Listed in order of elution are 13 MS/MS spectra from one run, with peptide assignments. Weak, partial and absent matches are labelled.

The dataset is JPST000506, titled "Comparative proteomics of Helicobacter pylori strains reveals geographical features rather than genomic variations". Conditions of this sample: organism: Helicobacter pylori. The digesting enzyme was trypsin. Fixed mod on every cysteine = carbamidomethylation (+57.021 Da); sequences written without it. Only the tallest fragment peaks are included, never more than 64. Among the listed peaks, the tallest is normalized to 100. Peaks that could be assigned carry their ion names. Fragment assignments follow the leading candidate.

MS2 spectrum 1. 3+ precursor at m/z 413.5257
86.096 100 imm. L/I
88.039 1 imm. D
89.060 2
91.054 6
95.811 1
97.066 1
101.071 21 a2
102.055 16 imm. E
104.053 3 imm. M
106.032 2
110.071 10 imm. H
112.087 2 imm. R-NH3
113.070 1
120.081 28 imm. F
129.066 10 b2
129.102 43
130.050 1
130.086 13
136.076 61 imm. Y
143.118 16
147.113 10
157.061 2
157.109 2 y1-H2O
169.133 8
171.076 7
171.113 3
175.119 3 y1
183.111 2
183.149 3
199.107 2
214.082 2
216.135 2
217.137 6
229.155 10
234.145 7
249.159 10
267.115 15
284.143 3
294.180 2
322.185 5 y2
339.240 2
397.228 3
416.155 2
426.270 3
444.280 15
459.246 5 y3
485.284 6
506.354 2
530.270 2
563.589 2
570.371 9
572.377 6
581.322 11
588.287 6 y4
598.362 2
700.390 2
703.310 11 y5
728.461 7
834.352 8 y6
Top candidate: GAYLMDEHFR
Assignment confidence: high, 99%

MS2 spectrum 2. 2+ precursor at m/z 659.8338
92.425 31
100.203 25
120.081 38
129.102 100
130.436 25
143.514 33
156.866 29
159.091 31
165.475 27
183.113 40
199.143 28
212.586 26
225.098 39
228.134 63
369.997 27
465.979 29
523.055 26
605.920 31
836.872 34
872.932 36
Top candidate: no confident match

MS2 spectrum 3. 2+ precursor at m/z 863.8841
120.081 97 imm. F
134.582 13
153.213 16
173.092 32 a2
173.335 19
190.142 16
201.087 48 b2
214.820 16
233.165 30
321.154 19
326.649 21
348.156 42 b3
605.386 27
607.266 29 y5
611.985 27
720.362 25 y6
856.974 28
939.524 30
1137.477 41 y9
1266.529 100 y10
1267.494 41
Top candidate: AEFIECEQLDETSR
Assignment confidence: fairly high, 90%

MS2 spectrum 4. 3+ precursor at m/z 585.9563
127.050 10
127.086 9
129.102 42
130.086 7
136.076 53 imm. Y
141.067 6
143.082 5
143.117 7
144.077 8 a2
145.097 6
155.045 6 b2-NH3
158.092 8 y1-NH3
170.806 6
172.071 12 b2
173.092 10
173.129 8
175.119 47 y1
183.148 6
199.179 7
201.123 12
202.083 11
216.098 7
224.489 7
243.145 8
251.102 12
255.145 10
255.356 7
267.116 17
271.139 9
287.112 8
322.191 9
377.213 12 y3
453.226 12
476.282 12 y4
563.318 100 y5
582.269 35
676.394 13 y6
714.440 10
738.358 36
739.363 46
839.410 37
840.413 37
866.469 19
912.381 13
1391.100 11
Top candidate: GNNTSYISNEISVTTR
Assignment confidence: fairly high, 90%

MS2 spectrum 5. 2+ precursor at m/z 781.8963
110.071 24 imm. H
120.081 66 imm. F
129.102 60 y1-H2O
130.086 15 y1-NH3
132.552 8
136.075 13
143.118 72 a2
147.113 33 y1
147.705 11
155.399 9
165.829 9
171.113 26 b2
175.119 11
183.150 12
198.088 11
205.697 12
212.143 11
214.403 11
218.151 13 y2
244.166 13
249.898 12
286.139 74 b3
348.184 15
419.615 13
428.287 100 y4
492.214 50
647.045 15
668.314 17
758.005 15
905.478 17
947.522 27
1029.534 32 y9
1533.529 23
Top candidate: AVDFTSTEFHPLAK
Assignment confidence: fairly high, 90%

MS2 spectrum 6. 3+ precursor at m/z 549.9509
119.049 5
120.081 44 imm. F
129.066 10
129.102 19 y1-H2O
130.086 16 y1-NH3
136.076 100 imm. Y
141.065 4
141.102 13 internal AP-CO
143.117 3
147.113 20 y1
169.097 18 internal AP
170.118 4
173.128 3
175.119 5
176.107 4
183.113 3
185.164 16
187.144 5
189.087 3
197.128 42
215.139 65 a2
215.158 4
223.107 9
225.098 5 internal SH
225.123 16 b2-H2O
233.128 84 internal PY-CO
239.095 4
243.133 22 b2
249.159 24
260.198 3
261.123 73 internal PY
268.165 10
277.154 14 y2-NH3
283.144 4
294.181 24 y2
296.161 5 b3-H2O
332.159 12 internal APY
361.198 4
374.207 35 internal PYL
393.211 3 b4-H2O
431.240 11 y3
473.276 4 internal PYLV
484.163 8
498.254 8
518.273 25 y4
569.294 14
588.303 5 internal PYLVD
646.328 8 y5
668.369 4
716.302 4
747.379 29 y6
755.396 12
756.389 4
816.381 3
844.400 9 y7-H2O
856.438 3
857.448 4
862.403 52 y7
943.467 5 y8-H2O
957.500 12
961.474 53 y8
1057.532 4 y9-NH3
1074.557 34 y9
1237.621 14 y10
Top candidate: ELAPYLVDTQSHFK
Assignment confidence: high, 99%

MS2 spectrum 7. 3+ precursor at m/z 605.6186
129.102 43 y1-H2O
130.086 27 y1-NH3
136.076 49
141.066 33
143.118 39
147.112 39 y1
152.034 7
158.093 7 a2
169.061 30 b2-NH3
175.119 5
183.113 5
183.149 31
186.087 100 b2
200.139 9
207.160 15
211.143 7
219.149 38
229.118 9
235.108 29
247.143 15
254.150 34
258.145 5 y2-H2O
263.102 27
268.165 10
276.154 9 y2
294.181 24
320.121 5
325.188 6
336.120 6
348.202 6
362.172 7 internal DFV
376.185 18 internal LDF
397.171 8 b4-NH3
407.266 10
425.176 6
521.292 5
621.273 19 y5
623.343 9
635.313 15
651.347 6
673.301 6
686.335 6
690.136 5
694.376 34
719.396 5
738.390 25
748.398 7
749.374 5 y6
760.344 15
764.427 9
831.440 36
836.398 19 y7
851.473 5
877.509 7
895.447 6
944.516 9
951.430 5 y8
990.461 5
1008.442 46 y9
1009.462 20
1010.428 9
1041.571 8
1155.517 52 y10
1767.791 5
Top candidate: ANLDFVFGDSKSEEEK
Assignment confidence: high, 99%

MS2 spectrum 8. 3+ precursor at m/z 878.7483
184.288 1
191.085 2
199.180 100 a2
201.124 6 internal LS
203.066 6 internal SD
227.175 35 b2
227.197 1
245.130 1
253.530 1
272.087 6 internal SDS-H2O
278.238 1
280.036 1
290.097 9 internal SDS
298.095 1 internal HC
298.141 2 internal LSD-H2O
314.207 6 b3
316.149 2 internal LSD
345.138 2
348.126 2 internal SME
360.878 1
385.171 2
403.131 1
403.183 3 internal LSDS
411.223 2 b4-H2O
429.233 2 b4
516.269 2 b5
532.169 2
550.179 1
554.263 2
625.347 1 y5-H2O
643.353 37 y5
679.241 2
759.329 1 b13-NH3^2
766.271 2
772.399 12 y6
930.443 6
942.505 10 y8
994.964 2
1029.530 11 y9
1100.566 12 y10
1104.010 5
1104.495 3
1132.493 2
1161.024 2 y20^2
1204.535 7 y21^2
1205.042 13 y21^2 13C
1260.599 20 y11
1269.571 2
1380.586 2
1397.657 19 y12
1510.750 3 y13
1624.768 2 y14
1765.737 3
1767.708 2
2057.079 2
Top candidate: LLSDSMESFNIHCASGIEPNREK
Assignment confidence: high, 99%

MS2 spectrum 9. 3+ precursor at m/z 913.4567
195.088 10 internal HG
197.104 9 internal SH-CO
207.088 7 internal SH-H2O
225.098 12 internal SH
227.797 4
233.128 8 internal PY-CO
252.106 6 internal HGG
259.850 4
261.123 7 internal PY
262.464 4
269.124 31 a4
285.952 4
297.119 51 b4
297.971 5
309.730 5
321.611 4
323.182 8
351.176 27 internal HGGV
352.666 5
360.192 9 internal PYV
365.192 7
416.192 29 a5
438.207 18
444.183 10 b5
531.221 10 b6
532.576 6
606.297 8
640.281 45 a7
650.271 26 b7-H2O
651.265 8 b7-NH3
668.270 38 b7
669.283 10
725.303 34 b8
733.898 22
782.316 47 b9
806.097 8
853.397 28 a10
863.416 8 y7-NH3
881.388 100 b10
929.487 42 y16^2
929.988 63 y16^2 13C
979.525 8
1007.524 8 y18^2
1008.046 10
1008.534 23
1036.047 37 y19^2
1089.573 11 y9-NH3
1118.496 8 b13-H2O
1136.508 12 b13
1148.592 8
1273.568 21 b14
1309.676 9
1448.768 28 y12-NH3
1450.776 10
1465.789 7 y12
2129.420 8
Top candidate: (pyro)-QGGAFSHGGVPSAHPYVLLNYTGNRR
Assignment confidence: fairly high, 90%

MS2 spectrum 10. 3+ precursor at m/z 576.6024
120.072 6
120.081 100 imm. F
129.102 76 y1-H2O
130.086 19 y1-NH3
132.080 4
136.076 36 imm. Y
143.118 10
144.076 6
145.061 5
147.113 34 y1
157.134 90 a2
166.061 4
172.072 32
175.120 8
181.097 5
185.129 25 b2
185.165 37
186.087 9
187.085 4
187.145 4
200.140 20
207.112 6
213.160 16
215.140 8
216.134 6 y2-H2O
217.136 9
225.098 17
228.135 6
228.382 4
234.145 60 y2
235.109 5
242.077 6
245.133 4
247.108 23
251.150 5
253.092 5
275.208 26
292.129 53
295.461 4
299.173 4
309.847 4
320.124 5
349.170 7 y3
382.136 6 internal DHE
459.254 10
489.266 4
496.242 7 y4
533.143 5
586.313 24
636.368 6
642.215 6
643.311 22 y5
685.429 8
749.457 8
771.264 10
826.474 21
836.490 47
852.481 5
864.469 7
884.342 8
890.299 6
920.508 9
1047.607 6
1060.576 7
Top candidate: ALQYDDHEIFFDSK
Assignment confidence: fairly high, 90%

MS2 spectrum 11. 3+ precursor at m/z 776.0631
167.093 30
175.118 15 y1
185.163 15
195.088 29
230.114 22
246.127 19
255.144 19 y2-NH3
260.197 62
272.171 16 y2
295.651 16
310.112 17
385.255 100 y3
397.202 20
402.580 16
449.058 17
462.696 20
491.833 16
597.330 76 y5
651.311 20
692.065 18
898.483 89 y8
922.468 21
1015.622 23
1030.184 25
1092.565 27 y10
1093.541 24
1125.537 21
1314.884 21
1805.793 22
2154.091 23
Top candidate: VMGHQGHIFNLGHGMLPDLPR
Assignment confidence: fairly high, 90%

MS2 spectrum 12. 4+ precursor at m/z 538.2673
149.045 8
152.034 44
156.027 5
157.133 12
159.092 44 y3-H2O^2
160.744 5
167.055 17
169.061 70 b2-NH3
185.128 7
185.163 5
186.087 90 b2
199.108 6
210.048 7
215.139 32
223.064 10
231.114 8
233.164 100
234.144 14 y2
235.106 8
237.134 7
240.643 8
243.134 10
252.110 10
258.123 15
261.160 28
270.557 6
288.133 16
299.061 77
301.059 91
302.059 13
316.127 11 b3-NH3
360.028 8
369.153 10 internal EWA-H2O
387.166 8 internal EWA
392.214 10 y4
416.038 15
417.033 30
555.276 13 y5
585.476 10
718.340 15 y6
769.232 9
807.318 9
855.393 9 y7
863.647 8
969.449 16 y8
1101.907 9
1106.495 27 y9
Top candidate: GQFLEWAIVHNHYYGTSK
Assignment confidence: fairly high, 90%

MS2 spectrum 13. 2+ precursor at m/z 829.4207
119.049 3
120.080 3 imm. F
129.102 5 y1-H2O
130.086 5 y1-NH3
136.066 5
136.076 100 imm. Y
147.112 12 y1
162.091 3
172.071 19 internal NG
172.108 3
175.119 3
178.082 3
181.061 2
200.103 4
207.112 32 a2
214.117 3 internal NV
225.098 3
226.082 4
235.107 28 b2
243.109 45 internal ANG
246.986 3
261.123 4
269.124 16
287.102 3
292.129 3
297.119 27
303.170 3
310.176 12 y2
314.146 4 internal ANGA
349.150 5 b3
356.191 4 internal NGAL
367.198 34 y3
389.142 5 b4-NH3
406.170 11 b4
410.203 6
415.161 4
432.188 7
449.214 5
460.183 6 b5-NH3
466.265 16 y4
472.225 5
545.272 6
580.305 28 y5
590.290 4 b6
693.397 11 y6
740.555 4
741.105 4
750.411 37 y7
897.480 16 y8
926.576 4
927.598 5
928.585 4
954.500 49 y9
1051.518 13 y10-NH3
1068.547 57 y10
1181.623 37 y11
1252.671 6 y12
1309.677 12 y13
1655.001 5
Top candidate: YANGALNGFGLNVGYK
Assignment confidence: high, 99%